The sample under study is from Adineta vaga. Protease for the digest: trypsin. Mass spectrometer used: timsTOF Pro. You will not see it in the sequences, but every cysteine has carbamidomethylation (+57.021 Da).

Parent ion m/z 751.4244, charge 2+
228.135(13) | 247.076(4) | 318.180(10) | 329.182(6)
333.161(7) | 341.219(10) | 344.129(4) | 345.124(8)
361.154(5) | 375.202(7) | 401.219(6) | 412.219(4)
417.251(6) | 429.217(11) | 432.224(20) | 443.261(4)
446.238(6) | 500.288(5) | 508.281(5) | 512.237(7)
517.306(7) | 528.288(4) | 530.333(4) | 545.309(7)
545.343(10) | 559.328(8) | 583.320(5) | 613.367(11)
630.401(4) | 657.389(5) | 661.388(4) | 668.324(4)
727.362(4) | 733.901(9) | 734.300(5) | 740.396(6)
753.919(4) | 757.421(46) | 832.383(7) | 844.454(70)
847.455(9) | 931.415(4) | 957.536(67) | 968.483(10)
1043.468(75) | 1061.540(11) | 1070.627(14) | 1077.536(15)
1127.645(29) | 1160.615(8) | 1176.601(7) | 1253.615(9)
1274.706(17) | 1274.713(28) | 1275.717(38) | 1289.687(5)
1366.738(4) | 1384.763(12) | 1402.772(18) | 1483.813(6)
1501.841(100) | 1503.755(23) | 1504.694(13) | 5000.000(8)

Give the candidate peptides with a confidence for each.
#1 VQFGILSPDEIKR (0.99)

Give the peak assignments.
  228.135 b2
  318.180 int. FGI
  375.202 b3
  432.224 b4
  446.238 int. QFGI
  528.288 b5-NH3
  545.309 b5
  545.343 y4
  740.396 y6-NH3
  757.421 y6
  844.454 y7
  957.536 y8
  1070.627 y9
  1127.645 y10
  1274.713 y11
  1275.717 y11 iso1
  1384.763 y12-H2O
  1402.772 y12
  1501.841 precursor

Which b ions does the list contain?
b2, b3, b4 and b5.